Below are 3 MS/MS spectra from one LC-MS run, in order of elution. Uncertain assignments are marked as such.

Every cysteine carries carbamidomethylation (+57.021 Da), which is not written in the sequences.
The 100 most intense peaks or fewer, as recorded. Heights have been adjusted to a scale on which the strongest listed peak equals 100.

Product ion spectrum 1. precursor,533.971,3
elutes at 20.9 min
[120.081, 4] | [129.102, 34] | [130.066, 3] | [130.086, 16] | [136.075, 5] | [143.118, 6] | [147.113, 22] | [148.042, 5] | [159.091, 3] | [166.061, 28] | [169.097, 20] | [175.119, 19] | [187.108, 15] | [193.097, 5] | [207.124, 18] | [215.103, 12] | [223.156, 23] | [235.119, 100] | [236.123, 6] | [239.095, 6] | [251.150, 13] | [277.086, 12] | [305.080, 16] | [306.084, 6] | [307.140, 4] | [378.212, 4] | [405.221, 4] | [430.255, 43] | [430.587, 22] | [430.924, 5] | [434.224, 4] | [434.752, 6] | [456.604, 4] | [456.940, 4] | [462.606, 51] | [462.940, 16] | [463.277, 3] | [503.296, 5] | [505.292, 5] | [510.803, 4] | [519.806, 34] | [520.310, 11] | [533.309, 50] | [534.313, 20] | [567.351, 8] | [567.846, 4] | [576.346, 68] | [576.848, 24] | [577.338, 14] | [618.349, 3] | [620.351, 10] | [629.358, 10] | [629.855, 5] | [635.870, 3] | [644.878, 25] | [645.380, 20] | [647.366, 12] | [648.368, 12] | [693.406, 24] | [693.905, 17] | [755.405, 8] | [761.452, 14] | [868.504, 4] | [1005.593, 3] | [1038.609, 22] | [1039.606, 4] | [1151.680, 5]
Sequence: none found

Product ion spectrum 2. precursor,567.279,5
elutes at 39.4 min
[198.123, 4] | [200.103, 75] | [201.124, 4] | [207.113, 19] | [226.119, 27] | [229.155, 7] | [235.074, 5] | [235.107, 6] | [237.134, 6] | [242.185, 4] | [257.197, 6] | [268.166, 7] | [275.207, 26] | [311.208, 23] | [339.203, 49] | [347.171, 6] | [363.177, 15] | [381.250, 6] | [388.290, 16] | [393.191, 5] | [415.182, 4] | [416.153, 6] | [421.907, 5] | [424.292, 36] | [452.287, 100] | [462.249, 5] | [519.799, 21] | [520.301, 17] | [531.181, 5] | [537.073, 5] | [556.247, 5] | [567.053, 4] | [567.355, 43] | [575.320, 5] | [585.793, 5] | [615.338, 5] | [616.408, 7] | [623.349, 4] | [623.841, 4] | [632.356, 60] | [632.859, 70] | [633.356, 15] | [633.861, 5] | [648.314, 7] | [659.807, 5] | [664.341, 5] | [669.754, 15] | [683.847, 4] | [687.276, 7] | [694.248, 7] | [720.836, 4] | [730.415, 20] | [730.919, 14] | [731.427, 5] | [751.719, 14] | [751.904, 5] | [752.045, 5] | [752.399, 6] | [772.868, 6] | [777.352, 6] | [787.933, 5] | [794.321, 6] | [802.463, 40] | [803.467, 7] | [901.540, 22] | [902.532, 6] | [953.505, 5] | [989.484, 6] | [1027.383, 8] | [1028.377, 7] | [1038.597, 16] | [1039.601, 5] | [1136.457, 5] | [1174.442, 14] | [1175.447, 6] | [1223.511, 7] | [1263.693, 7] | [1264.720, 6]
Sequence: AQFSM(+15.99)VYDHYDPVPQHVADEVIKK (probable)
Annotation:
| m/z | ion |
|---|---|
| 200.103 | b2 |
| 257.197 | y2-18 |
| 275.207 | y2 |
| 347.171 | b3 |
| 363.177 | PQH internal |
| 388.290 | y3 |
| 415.182 | VADE internal |
| 416.153 | YDH internal |
| 421.907 | y11(3+) |
| 462.249 | VPQH internal |
| 519.799 | y9(2+) |
| 520.301 | y9(2+) M+1 |
| 531.181 | DHYD internal |
| 575.320 | y10-17(2+) |
| 616.408 | y5 |
| 623.349 | y11-18(2+) |
| 623.841 | y11-17(2+) |
| 632.356 | y11(2+) |
| 632.859 | y11(2+) M+1 |
| 633.356 | y11(2+) M+2 |
| 633.861 | y11(2+) M+3 |
| 648.314 | PQHVAD internal |
| 687.276 | b11(2+) |
| 730.415 | y13(2+) |
| 730.919 | y13(2+) M+1 |
| 731.427 | y13(2+) M+2 |
| 787.933 | y14(2+) |
| 802.463 | y7 |
| 803.467 | y7 M+1 |
| 901.540 | y8 |
| 1038.597 | y9 |
| 1039.601 | y9 M+1 |
| 1263.693 | y11 |

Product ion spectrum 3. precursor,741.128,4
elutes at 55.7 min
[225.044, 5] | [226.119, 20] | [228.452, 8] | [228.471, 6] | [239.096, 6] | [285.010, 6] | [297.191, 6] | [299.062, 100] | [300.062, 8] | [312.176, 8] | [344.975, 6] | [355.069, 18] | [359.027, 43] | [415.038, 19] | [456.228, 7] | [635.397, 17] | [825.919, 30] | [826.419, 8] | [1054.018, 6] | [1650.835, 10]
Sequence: AQELIEATPGAVMPQQFENSANPLIHR (uncertain)
Annotation:
| m/z | ion |
|---|---|
| 226.119 | PGA internal |
| 312.176 | y2 |
| 456.228 | VMPQ internal |
| 635.397 | y5 |
| 825.919 | y14(2+) |
| 826.419 | y14(2+) M+1 |
| 1650.835 | y14 |

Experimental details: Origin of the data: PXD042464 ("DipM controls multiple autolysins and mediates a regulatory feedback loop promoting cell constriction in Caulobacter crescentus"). Sample source (organism): Caulobacter vibrioides. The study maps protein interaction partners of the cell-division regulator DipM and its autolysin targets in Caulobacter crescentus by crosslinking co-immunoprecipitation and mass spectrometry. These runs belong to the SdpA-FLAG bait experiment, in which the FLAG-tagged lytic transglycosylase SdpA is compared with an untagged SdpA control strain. Proteolysis was carried out with trypsin. Instrument: Q Exactive Plus, HCD.